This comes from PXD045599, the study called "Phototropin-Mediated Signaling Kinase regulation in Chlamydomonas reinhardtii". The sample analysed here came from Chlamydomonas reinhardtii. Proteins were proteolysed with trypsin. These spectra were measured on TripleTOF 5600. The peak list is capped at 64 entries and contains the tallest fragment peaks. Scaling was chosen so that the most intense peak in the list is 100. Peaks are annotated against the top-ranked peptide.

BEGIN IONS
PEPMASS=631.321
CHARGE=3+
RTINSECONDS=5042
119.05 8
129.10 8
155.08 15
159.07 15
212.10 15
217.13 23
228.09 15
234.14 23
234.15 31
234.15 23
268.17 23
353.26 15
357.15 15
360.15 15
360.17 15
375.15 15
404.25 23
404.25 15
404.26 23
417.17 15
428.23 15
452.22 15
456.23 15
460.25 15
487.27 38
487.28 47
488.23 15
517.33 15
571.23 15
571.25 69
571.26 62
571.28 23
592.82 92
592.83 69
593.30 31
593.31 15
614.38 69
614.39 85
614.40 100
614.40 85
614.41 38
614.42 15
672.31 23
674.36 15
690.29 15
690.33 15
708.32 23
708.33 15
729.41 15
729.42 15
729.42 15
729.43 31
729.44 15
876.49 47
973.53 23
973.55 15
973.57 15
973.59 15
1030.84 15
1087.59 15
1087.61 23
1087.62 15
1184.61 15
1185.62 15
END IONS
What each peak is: 234.15 = y(2) +SK, 404.25 = y(4) +GL, 517.33 = y(5) +L, 614.39 = y(6) +P, 729.42 = y(7) +D, 876.49 = y(8) +F, 973.53 = y(9) +P, 487.27 = y(9)²⁺, 1087.59 = y(11) +GG, 1184.61 = y(12) +P, 592.82 = y(12)²⁺, 674.36 = y(13)²⁺ +Y, 375.15 = b(4), 488.23 = b(5) +L, 708.32 = b(7) +GY, 228.09 = b(3)-H2O, 268.17 = int(PLG), 360.15 = int(PFD), 571.25 = int(PGGPFD), 1185.62 = y(12) M+1
Suggested sequence: GTSELGYPGGPFDPLGLSK
Match probability: 0.99
Mods: none
Chemical formula: C86H130N20O28
Theoretical neutral mass: 1890.9363 Da
Explained intensity: 35%
Backbone bonds with an ion: 12 of 18
Species: Chlamydomonas reinhardtii
Precursor neutral mass: 1890.941 Da